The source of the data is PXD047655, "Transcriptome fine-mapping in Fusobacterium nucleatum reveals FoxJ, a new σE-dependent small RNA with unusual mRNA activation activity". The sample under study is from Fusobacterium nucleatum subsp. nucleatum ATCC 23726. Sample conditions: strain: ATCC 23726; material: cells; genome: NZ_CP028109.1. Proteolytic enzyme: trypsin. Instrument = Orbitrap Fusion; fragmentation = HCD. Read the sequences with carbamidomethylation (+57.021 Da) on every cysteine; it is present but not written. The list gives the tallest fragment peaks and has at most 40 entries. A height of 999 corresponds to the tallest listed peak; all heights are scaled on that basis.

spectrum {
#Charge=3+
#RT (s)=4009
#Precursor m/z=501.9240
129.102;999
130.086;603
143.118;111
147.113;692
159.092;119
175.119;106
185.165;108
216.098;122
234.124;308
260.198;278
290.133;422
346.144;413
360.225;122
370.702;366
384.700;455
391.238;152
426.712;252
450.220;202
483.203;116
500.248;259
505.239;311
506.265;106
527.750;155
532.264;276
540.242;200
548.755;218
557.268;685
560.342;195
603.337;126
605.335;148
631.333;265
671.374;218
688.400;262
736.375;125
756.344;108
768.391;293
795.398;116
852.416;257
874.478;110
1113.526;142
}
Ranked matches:
1. NFNRVHMVDMIK	99%
Mods: none
Chemical formula: C65H106N20O17S2
Calculated mass: 1502.7486 Da
Precursor mass error: +1.0 ppm
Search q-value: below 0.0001
Source protein: Lysine--tRNA ligase (lysS, Q8RG52)
Residues: 310-321
Precursor neutral mass: 1502.750 Da
Interpreted peaks: y1-H2O+ = 129.102 | y1-NH3+ = 130.086 | y1+ = 147.113 | a2+ = 234.124 | y2+ = 260.198 | int(MVD) = 346.144 | b6++ = 384.700 | y3+ = 391.238 | b7++ = 450.220 | int(HMVD) = 483.203 | y4+ = 506.265 | b4+ = 532.264 | b9-NH3++ = 548.755 | b9++ = 557.268 | a5+ = 603.337 | y5+ = 605.335 | b5+ = 631.333 | y6+ = 736.375 | b6+ = 768.391 | b9+ = 1113.526